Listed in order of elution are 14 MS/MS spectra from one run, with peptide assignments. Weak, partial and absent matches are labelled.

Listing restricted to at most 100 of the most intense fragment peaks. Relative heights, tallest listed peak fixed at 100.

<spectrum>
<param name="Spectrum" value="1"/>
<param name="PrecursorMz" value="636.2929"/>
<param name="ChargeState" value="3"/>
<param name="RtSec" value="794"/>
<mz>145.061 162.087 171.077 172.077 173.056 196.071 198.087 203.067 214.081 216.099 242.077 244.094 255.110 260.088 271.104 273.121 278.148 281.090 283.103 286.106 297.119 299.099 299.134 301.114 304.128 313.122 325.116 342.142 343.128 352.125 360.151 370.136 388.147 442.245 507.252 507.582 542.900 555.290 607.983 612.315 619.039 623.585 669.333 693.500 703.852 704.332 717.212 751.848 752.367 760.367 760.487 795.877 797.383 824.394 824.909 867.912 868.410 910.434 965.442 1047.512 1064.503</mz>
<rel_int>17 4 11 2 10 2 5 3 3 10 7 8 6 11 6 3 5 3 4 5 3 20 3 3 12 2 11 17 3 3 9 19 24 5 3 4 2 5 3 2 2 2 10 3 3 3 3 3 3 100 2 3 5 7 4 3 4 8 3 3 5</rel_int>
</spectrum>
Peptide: GDSGAP(+15.99)GERGPP(+15.99)GAGGP(+15.99)P(+15.99)GPR
Reliability: 65%
Alternatives: GDSGAP(+15.99)GERGPP(+15.99)GAGGPP(+15.99)GP(+15.99)R (confidence 5%)
Peak assignments, assuming the first:
145.061	a2
171.077	int P(+15.99)G
173.056	b2
198.087	int SGA-H2O
203.067	int DS
216.099	int SGA
242.077	b3-H2O
260.088	b3
278.148	y5(2+)
299.099	b4-H2O
299.134	int GAP(+15.99)G
360.151	a5
370.136	b5-H2O
388.147	b5
442.245	y4
555.290	y5
612.315	y6
669.333	y7
703.852	y15(2+)
751.848	y16-NH3(2+)
760.367	y16(2+)
795.877	y17(2+)
797.383	y9
824.394	y18(2+)
867.912	y19(2+)
868.410	y19(2+) isotope
910.434	y10
1064.503	y12

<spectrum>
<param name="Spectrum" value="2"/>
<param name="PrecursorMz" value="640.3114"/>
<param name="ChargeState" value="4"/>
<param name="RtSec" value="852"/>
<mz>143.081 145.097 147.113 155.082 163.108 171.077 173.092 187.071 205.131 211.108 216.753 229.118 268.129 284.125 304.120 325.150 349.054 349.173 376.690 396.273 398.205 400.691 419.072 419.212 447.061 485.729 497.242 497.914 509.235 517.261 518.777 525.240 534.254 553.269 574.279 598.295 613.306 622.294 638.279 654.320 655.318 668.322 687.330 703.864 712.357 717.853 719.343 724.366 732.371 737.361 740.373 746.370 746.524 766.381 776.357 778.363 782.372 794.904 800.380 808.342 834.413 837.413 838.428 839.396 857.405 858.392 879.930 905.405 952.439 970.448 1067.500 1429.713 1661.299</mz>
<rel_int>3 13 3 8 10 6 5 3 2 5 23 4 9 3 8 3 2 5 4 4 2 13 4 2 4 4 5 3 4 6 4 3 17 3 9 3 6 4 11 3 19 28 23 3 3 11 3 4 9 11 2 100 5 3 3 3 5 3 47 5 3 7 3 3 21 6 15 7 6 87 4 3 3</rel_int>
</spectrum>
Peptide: GPRGETGPAGRP(+15.99)GEVGPP(+15.99)GP(+15.99)P(+15.99)GP(+15.99)AGEK
Reliability: 70%
Peak assignments:
143.081	int P(+15.99)G-CO
147.113	y1
155.082	b2
171.077	int P(+15.99)G
187.071	int GE
211.108	int PP(+15.99)
229.118	int EV
268.129	int GPP(+15.99)
284.125	int P(+15.99)GP(+15.99)
325.150	int GPP(+15.99)G
376.690	b8(2+)
400.691	y8(2+)
485.729	y10(2+)
497.242	b5
497.914	b16(3+)
517.261	y5
518.777	b11(2+)
525.240	y11-H2O(2+)
534.254	y11(2+)
574.279	y6
598.295	b6
638.279	b7-NH3
654.320	y21(3+)
655.318	b7
668.322	b14(2+)
687.330	y7
717.853	b15(2+)
737.361	b16-H2O(2+)
746.370	b16(2+)
782.372	y8-H2O
794.904	b17(2+)
800.380	y8
834.413	y26(3+)
839.396	y9-H2O
857.405	y9
879.930	b19(2+)
952.439	y10-H2O
970.448	y10
1067.500	y11

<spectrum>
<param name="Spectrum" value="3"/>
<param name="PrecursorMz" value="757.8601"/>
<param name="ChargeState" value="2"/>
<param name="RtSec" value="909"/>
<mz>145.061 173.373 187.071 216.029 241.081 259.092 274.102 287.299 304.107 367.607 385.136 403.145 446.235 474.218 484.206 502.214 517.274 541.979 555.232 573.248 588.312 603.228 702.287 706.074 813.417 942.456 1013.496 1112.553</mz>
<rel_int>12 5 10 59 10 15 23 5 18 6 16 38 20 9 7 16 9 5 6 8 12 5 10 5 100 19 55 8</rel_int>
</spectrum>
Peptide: SGEEVAEPQAAGGGQK
Reliability: 99%
Formula: C61H99N19O26
Theoretical neutral mass: 1513.7009 Da
Explained intensity: 79%
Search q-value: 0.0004
Peak assignments:
145.061	b2
187.071	int GE
241.081	int EE-H2O
259.092	int EE
274.102	b3
385.136	b4-H2O
403.145	b4
446.235	y5
474.218	a5
484.206	b5-H2O
502.214	b5
517.274	y6
555.232	b6-H2O
573.248	b6
588.312	y7
702.287	b7
813.417	y9
942.456	y10
1013.496	y11
1112.553	y12

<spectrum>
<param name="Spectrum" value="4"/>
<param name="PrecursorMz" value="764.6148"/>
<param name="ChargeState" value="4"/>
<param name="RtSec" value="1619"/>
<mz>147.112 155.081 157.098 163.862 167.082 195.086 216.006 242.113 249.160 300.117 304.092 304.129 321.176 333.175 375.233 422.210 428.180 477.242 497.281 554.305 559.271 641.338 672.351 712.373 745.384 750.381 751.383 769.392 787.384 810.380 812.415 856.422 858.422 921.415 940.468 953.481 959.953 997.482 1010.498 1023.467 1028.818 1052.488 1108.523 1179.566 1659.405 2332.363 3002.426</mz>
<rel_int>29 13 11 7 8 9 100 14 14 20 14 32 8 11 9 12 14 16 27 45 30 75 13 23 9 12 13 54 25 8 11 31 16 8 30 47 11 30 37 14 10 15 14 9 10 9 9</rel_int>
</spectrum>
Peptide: GHRGFSGLQGPP(+15.99)GPP(+15.99)GSP(+15.99)GEQGPSGASGPAGPR
Reliability: 30%
Peak assignments:
155.081	int GP
195.086	b2
242.113	int GPS
300.117	int P(+15.99)GE
321.176	y7(2+)
333.175	b10(3+)
422.210	b13(3+)
428.180	int P(+15.99)GEQ
477.242	y11(2+)
497.281	y5
554.305	y6
641.338	y7
712.373	y8
751.383	y9-H2O
769.392	y9
812.415	b8
856.422	y10
940.468	b9
953.481	y11
997.482	b10
1010.498	y12
1023.467	b21(2+)

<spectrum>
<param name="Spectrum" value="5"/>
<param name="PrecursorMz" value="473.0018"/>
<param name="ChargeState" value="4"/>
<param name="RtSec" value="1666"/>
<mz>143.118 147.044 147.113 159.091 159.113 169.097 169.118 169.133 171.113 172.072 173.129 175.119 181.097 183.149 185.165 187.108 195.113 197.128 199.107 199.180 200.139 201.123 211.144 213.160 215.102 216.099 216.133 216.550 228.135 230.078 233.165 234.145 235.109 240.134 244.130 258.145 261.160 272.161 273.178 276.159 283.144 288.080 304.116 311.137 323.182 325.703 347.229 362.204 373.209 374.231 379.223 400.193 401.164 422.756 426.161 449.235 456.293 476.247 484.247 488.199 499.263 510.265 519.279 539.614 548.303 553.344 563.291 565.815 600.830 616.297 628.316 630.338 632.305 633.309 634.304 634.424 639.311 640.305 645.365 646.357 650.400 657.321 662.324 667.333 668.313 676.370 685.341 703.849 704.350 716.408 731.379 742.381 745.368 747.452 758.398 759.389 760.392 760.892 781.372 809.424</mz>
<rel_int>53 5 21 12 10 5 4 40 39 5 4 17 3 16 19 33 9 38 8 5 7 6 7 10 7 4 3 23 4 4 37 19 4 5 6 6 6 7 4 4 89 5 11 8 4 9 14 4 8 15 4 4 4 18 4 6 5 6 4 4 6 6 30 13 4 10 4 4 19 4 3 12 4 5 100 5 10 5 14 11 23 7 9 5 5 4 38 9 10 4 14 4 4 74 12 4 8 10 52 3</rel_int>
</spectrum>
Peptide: AVTPLGRPPAEHWNSQK isolated at M+1
Reliability: 99%
Formula: C84H130N26O24
Theoretical neutral mass: 1886.9751 Da
Explained intensity: 20%
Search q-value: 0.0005
Peak assignments:
143.118	a2
147.113	y1
159.091	imm W
171.113	b2
258.145	y2-NH3
272.161	b3
362.204	y3
400.193	y6(2+)
476.247	y4
539.614	y14(3+)
662.324	y5
703.849	y12(2+)
704.350	y12(2+) isotope
760.392	y13(2+)
760.892	y13(2+) isotope
781.372	y6-H2O

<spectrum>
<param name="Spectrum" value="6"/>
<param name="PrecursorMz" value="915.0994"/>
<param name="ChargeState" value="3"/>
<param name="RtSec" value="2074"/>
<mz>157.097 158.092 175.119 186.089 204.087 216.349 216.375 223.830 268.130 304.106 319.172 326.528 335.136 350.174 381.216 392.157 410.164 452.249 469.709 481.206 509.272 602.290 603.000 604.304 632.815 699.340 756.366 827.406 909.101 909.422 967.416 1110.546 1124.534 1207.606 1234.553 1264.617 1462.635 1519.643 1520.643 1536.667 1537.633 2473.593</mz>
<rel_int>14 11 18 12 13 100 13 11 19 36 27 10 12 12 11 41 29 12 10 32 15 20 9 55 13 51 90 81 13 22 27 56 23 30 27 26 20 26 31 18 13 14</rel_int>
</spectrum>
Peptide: QGPSGASGERGPP(+15.99)GPMGPP(+15.99)GLAGPPGESGR
Reliability: 35%
Peak assignments:
158.092	a2
175.119	y1
186.089	b2
268.130	int GPP(+15.99)
319.172	y3
350.174	y7(2+)
381.216	int PP(+15.99)GL
410.164	b5-NH3
452.249	int PP(+15.99)GLA
481.206	b6-NH3
509.272	int PP(+15.99)GLAG
602.290	y6
604.304	y13(2+)
632.815	y14(2+)
699.340	y7
756.366	y8
827.406	y9
909.101	precursor-H2O(3+)
909.422	precursor-NH3(3+)
967.416	b11-NH3
1110.546	y12
1207.606	y13
1234.553	b14-NH3
1264.617	y14
1462.635	b16-NH3
1519.643	b17-NH3
1520.643	b17-NH3 isotope
1536.667	b17

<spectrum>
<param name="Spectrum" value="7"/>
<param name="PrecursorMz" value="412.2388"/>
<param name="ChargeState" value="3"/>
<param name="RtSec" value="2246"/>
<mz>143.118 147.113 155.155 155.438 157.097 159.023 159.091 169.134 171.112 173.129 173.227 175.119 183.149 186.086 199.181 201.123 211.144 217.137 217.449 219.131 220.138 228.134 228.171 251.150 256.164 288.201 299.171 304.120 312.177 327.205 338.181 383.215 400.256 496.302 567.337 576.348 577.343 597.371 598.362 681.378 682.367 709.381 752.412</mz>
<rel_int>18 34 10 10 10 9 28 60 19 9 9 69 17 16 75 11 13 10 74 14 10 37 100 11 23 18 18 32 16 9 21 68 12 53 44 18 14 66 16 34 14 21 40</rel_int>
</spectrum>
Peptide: (+57.02)-VVAGVANALAHR
Reliability: 85%
Formula: C53H91N19O15
Theoretical neutral mass: 1233.6942 Da
Explained intensity: 43%
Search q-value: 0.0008
Peak assignments:
157.097	b1
175.119	y1
228.134	int VAG
228.171	a2
256.164	b2
299.171	int NAL
312.177	y2
327.205	b3
383.215	y3
496.302	y4
567.337	y5
681.378	y6
752.412	y7

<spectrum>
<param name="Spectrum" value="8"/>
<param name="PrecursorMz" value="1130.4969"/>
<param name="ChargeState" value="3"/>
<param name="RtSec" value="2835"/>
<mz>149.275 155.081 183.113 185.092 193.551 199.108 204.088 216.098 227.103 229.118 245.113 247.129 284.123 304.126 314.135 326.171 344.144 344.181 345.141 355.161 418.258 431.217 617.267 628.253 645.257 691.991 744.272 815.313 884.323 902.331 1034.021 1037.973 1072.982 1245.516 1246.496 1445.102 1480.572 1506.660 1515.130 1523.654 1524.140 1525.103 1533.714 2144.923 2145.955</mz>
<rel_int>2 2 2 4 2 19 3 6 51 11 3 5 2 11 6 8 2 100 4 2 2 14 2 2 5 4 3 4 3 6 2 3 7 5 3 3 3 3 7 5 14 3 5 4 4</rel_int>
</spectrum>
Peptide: SQENWPQELQRHPEGQEAPGESEEDASPEV
Reliability: 90%
Formula: C141H209N41O57
Theoretical neutral mass: 3388.4716 Da
Explained intensity: 75%
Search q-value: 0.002
Peak assignments:
155.081	int PG
185.092	int SP
199.108	int PE-CO
216.098	b2
227.103	int PE
229.118	y2-H2O
247.129	y2
284.123	int PEG
314.135	int SPE
326.171	y3-H2O
344.181	y3
345.141	b3
355.161	int PQE
431.217	y4
617.267	y6
645.257	b5
1072.982	b18(2+)
1245.516	y12
1515.130	b27-NH3(2+)
1523.654	b27(2+)
1533.714	b12

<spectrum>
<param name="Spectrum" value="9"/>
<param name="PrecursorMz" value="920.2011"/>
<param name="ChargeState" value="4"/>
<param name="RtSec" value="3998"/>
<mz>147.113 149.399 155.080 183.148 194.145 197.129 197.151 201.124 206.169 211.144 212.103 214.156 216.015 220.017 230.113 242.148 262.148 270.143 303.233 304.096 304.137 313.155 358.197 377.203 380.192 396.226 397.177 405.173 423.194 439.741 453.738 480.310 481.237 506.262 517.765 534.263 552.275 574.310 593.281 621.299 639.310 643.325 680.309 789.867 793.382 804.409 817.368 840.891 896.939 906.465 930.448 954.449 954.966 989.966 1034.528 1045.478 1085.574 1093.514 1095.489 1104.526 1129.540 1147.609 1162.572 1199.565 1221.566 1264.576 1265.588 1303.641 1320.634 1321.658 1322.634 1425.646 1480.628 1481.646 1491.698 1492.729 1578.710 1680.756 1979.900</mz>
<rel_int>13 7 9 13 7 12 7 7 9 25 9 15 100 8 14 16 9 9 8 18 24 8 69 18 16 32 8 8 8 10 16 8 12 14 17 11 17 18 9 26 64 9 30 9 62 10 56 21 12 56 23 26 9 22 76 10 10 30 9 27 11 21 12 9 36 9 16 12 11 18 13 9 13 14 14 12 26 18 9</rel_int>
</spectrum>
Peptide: LEHTASPGIQISSFTQADLTSGNVQYIHSSETEK isolated at M+2
Reliability: 99%
Formula: C158H247N43O58
Theoretical neutral mass: 3674.7700 Da
Explained intensity: 60%
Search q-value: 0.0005
Peak assignments:
147.113	y1
155.080	int PG
201.124	int IS
212.103	int TQ-H2O
214.156	int IQ-CO
230.113	int TQ
242.148	int IQ
377.203	y3
380.192	b3
396.226	int PGIQ
453.738	b9(2+)
481.237	b4
517.765	b10(2+)
534.263	b5-H2O
552.275	b5
574.310	b11(2+)
593.281	y5
621.299	b6-H2O
639.310	b6
680.309	y6
789.867	y14(2+)
793.382	b8
817.368	y7
896.939	y16(2+)
906.465	b9
930.448	y8
954.449	y17(2+)
989.966	y18(2+)
1034.528	b10
1045.478	y19-NH3(2+)
1093.514	y9
1104.526	y20(2+)
1147.609	b11
1221.566	y10
1303.641	b13-H2O
1320.634	y11
1321.658	b13
1491.698	y13
1578.710	y14

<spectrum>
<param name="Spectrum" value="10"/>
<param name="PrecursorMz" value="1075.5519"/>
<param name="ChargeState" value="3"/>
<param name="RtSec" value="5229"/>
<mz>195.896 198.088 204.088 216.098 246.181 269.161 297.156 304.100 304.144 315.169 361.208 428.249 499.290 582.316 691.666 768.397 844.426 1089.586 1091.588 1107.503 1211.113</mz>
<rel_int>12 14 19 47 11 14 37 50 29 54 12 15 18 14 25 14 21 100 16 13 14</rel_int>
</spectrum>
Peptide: NTVLATWQPYTASKDDTAGIPNLQLYDVK isolated at M+2
Reliability: 90%
Formula: C145H224N36O47
Theoretical neutral mass: 3221.6245 Da
Explained intensity: 59%
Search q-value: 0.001
Peak assignments:
198.088	b2-H2O
216.098	b2
246.181	y2
297.156	b3-H2O
315.169	b3
361.208	y3
428.249	b4
499.290	b5
768.397	b7-H2O
1089.586	y9

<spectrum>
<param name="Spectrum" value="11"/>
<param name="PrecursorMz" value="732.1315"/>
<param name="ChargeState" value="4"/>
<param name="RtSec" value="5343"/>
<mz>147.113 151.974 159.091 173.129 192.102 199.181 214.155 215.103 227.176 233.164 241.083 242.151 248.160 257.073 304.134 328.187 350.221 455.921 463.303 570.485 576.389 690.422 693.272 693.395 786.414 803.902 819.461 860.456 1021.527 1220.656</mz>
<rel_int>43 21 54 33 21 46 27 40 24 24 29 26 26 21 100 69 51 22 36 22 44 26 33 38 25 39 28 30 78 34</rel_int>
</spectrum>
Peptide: LHVLLNEEEQLFLQGLRQEEEETK isolated at M+1
Reliability: 90%
Formula: C128H206N34O44
Theoretical neutral mass: 2923.4927 Da
Explained intensity: 29%
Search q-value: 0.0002
Peak assignments:
147.113	y1
248.160	y2
350.221	b3
463.303	b4
576.389	b5
690.422	b6
803.902	y13(2+)
819.461	b7
860.456	y14(2+)

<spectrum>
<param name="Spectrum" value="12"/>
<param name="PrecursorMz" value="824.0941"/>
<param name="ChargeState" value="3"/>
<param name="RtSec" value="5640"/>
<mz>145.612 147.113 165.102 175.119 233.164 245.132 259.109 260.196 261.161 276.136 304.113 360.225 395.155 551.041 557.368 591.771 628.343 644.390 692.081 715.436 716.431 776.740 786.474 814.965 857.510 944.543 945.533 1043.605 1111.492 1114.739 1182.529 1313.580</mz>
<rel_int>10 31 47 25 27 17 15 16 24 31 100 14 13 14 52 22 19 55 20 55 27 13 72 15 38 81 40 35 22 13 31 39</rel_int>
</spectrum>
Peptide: SSSSSPQHELAAMLVSAAASPSLIK isolated at M+1
Reliability: 99%
Formula: C105H177N29O37S
Theoretical neutral mass: 2468.2581 Da
Explained intensity: 55%
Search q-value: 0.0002
Peak assignments:
147.113	y1
245.132	int ML
260.196	y2
557.368	y5
591.771	b12(2+)
644.390	y6
715.436	y7
786.474	y8
857.510	y9
944.543	y10
1043.605	y11
1111.492	b11
1182.529	b12
1313.580	b13

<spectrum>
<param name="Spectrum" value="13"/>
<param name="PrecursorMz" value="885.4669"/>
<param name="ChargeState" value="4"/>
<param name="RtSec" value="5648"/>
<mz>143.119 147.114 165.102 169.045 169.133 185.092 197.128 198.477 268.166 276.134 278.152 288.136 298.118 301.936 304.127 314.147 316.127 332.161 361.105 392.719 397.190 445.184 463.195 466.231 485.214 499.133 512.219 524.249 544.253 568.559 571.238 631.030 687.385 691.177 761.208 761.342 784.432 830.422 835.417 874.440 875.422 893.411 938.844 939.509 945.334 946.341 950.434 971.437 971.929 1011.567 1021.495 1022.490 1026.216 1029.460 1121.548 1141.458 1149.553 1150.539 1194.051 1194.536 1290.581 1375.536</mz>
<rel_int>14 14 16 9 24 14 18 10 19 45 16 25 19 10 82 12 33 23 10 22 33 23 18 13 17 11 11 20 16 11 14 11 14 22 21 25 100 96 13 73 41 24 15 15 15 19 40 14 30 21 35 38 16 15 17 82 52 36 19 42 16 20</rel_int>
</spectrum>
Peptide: EWFVYSGNPLRQPDLVRPLQMNIPGGTPSLR isolated at M+1
Reliability: 60%
Peak assignments:
288.136	a2
298.118	b2-H2O
316.127	b2
392.719	y8(2+)
445.184	b3-H2O
463.195	b3
544.253	b4-H2O
687.385	y7
784.432	y8
1011.567	y10

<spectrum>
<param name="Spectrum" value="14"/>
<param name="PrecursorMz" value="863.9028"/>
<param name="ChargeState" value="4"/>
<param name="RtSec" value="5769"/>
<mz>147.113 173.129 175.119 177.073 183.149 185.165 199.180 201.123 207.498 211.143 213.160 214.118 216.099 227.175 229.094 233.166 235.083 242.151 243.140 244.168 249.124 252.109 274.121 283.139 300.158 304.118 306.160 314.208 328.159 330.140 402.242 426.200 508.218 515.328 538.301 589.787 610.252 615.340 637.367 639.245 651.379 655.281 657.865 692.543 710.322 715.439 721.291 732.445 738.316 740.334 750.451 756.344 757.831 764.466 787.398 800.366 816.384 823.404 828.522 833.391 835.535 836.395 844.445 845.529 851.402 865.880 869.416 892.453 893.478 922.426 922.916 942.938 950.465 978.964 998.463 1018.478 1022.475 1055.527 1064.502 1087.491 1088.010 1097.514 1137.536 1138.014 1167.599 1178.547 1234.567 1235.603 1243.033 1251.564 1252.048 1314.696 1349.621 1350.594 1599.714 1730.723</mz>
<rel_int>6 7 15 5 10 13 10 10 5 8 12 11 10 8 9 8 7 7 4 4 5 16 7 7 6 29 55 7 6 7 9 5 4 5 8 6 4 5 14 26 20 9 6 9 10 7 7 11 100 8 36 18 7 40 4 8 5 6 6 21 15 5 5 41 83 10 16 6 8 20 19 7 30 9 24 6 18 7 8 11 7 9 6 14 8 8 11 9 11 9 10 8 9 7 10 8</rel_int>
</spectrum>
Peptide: NHSEGGGVIVNNTESILMSYDHVELTFSDMR isolated at M+1
Reliability: 99%
Formula: C146H227N41O52S2
Theoretical neutral mass: 3450.5820 Da
Explained intensity: 59%
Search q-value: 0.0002
Peak assignments:
173.129	int SI-CO
175.119	y1
185.165	int VI-CO
199.180	int IL-CO
201.123	int SI
213.160	int VI
214.118	int VN
216.099	int NT
227.175	int IL
229.094	int NN
235.083	b2-NH3
249.124	int TF
252.109	b2
306.160	y2
314.208	int SIL
328.159	int VNN
330.140	int NNT
426.200	b9(2+)
508.218	y4
589.787	b12(2+)
639.245	b7
655.281	y5
710.322	a8
721.291	b8-NH3
738.316	b8
756.344	y6
800.366	y13(2+)
823.404	a9
833.391	b9-H2O
851.402	b9
865.880	y14(2+)
869.416	y7
922.426	y15(2+)
950.465	b10
978.964	y16(2+)
998.463	y8
1022.475	y17(2+)
1064.502	b11
1097.514	y9
1137.536	y19(2+)
1178.547	b12
1234.567	y10
1243.033	y21-NH3(2+)
1251.564	y21(2+)
1349.621	y11
1599.714	y13
1730.723	y14

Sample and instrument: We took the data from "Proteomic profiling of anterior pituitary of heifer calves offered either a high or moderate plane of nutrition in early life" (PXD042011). In terms of species, the sample is from Bos taurus. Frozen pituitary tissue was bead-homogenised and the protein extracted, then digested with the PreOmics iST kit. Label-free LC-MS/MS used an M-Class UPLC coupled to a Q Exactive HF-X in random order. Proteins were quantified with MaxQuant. Proteins were cut into peptides with trypsin. Fragmentation used: HCD.